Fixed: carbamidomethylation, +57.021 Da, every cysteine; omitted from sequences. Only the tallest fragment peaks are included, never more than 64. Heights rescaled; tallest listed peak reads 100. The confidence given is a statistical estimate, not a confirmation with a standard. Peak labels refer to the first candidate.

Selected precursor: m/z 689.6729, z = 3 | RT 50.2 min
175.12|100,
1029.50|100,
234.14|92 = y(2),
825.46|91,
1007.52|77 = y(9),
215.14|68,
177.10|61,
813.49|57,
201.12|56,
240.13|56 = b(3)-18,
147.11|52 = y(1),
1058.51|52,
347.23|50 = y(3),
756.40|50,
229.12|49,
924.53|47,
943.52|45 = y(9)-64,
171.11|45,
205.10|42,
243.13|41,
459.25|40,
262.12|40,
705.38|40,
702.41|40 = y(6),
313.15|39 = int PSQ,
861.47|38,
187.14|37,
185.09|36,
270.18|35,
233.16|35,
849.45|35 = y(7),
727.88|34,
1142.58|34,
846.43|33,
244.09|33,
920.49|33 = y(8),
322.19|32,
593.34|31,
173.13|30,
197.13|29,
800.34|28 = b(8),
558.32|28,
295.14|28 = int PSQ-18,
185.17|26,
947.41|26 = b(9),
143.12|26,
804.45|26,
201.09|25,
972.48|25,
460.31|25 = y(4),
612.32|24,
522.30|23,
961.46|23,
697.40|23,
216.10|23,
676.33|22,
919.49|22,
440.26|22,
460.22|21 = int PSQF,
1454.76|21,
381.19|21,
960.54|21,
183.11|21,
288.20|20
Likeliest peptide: GSLDDPSQFLSAM[Oxidation]NQLLSK - 99%
Calculated monoisotopic mass: 2065.9990 Da; Precursor mass error: -1.0 ppm; Cleavages seen: 10 of 18; Protein match: Chaperone protein HtpG (htpG, B6EHJ9); Protein positions: 614-632; Measured neutral mass: 2065.997 Da; Order not shown by the fragments: G1-Q8, N14-Q15
Looks chimeric with: IGVLEVPSFYVGLAEDTKK [z=3] - b(2) 171.11, b(3) 270.18, y(8) 861.47, y(9) 960.54, y(13) 1454.76

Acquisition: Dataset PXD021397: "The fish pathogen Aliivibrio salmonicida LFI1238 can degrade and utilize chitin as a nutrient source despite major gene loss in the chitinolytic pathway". The sample under study is from Aliivibrio salmonicida LFI1238. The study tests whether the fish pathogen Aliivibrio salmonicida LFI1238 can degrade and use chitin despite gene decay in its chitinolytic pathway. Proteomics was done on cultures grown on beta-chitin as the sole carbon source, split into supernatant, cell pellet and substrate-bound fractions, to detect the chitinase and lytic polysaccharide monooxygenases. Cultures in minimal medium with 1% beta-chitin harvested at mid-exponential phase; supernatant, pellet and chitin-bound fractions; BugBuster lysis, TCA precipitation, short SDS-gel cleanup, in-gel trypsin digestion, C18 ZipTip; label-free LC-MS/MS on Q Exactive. Sample conditions: strain: LFI1238; medium: minimal medium with 1% beta-chitin as sole carbon source; time: mid-exponential phase. Protease: trypsin. Spectra were acquired by HCD fragmentation; the instrument was Q Exactive.